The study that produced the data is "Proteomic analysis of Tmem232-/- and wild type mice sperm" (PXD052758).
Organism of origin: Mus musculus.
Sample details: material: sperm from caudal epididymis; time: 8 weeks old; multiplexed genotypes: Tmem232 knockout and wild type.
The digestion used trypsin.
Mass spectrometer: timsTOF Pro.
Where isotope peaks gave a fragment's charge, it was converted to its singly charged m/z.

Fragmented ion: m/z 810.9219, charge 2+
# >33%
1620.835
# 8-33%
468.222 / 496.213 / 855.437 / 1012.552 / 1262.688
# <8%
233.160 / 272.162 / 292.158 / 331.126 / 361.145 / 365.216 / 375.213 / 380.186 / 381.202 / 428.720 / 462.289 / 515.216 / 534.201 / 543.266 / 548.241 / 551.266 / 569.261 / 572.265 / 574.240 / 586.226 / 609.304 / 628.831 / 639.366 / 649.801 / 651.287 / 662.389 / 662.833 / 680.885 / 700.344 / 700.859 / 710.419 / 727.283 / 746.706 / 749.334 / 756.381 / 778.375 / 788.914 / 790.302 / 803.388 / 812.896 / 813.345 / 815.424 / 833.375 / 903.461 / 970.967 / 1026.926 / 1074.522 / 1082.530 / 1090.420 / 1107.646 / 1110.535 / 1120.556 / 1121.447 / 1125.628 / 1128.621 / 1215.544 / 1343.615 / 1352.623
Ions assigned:
365.216 → y3
1012.552 → y9
1125.628 → y10
1262.688 → y11
496.213 → b5
609.304 → b6
756.381 → b7
855.437 → b8
468.222 → a5
1620.835 → prec
Best candidate: SAAEHLFVTATQFAK [90%]
PTMs: none
Formula: C74H113N19O22
Monoisotopic mass: 1619.8308 Da
Precursor mass error: -0.9 ppm
Intensity explained: 50%
Bond coverage: 6 of 14
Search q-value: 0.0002
Species: Mus musculus
Stretches of unproven order: S1-E4, T9-Q12, F13-K15